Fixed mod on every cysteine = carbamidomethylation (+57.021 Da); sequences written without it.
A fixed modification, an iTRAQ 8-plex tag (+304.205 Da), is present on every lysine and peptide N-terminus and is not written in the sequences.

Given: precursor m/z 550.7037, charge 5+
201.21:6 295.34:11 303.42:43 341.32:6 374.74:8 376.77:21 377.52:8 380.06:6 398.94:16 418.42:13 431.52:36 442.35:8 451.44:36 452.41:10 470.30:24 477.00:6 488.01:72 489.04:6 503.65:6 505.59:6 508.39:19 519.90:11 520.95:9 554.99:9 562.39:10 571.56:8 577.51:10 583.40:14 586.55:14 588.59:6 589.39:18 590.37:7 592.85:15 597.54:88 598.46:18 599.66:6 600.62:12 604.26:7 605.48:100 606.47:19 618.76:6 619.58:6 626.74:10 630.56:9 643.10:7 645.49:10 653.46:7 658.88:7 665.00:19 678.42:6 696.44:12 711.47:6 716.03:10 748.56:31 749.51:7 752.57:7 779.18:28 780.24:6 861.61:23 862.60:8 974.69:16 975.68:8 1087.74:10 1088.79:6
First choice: SGLGELILPENEPGSSIM[Oxidation]PGK
Posterior probability: 99%
Mods: oxidation on M18 | Molecular formula: C106[13C]14H201N29[15N]2O39S | Cleavages seen: 11 of 20 | Source protein: Fumarate hydratase, mitochondrial (Fh, P14408) | Position in protein: 348-368 | Observed mass: 2748.482 Da
Fragment ions: y3+ = 605.48, y9++ = 597.54, b7++ = 488.01, y3++ = 303.42, b6++ = 431.52, y1+ = 451.44, b5+ = 748.56, b12++ = 779.18, b6+ = 861.61, y4++ = 376.77, y2+ = 508.39, y3+ M+1 = 606.47, b7+ = 974.69, b3+ = 562.39, y1+ M+1 = 452.41, b8+ = 1087.74, b6+ M+1 = 862.60, b7+ M+1 = 975.68, b5+ M+1 = 749.51, y4+ = 752.57, b8+ M+1 = 1088.79, y6++ = 477.00

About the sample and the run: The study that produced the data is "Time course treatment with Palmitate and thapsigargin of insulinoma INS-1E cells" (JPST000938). Sample organism: Rattus rattus. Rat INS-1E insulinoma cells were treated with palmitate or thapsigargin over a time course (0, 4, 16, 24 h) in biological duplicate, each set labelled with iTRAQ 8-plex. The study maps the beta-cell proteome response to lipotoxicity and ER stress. Sample details: material: INS-1E insulinoma cells; strain: INS-1E. The enzyme used for digestion was trypsin. Measured on LTQ Orbitrap Velos (CID). MS2 resolution: low (0.5 m/z tolerance).